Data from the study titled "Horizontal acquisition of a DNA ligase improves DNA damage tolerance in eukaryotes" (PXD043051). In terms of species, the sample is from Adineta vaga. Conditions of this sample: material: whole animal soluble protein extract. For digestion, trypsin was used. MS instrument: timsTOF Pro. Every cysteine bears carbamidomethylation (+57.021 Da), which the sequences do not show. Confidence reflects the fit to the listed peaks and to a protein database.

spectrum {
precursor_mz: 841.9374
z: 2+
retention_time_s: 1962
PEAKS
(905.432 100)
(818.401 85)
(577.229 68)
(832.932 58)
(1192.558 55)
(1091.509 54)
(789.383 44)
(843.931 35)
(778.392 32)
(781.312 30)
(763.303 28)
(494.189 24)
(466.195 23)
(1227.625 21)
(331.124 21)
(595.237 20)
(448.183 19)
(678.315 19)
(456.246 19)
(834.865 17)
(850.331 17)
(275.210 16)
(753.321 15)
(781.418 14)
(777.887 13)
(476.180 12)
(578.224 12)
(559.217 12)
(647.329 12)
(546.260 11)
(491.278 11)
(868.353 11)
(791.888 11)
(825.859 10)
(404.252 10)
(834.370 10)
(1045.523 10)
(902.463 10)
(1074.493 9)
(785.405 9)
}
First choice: KPTEPLDTYFTDKK
Assignment confidence: 99%
Close rivals: none
Elemental formula: C77H119N17O25
Monoisotopic mass: 1681.8563 Da
Error: +2.3 ppm
Backbone bonds with an ion: 7 of 13
Measured neutral mass: 1681.860 Da
Peaks accounted for:
m/z 832.932: prec-H2O++
m/z 1227.625: y10+
m/z 456.246: b4+
m/z 275.210: y2+
m/z 781.418: b7+
m/z 777.887: y13++
m/z 647.329: b11++
m/z 491.278: y4+
m/z 1045.523: b9+
m/z 902.463: y7+